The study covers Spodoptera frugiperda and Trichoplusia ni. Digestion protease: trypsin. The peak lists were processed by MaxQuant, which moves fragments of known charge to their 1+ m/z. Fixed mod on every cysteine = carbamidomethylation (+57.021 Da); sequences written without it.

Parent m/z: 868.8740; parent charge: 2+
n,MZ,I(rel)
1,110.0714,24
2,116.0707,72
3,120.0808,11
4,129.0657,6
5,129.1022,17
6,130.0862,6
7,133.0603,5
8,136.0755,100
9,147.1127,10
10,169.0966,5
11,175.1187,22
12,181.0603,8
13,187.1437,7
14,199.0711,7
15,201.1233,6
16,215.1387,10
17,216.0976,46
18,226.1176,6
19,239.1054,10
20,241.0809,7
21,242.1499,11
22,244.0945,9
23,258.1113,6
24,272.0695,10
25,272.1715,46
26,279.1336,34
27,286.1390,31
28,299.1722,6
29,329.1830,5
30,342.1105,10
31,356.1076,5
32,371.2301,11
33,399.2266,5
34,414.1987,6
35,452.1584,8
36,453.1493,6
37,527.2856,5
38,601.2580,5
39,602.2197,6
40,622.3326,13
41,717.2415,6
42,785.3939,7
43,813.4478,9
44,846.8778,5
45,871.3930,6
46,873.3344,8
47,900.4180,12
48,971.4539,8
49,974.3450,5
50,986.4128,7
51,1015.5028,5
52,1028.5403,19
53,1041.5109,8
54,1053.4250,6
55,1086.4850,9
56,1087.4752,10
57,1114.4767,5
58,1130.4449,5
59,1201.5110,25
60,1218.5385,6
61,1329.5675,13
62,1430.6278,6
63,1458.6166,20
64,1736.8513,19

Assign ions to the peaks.
imm. Y (136.0755) | y_1 (116.0707) | b_2 (216.0976) | y_2 (279.1336) | b_11 (1201.5110) | imm. H (110.0714) | b_13 (1458.6166) | b_6 (622.3326) | b_12 (1329.5675) | b_8 (900.4180) | internal QL (242.1499) | b_10 (1086.4850) | internal DQ (244.0945) | b_9 (971.4539) | b_2-NH3 (199.0711) | b_7 (785.3939) | internal QLG (299.1722) | b_3 (329.1830) | b_11++ (601.2580)

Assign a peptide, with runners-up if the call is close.
#1 SQLGVHYDADDQEYP 0.99